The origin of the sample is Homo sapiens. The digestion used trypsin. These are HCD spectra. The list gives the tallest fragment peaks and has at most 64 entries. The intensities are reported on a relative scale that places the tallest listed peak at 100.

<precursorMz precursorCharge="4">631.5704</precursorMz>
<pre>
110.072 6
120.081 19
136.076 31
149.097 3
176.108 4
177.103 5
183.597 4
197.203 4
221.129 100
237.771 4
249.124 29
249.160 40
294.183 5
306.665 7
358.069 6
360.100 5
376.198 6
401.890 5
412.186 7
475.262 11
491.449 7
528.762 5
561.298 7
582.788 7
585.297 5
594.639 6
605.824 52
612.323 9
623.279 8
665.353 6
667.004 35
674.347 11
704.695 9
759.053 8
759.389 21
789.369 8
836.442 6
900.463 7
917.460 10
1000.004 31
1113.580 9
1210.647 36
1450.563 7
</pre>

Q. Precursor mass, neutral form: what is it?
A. A neutral mass of 2522.252 Da follows from (m/z − 1.00728) × 4.

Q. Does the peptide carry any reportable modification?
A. No, none to report.

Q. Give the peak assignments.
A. 376.198 y3 +SNR, 475.262 y4 +V, 612.323 y5 +H, 306.665 y5^2+, 759.389 y6 +F, 917.460 y8 +SA, 1113.580 y10 +PV, 1210.647 y11 +P, 605.824 y11^2+, 674.347 y12^2+ +H, 1000.004 y18^2+, 667.004 y18^3+, 704.695 y19^3+ +I, 759.053 y20^3+ +Y, 249.124 b2 +TF, 412.186 b3 +Y, 665.353 y12-H2O^2+, 221.129 a2, 294.183 int PPV, 110.072 imm H, 120.081 imm F, 136.076 imm Y

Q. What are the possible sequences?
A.
1. TFYIAEQVSHHPPVSAFHVSNR: 99%

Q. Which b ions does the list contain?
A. b2 and b3.

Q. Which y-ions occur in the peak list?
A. y3, y4, y5, y6, y8, y10, y11, y12, y18, y19 and y20.

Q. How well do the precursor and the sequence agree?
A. The deviation from the calculated m/z of 631.5686 is +2.8 ppm.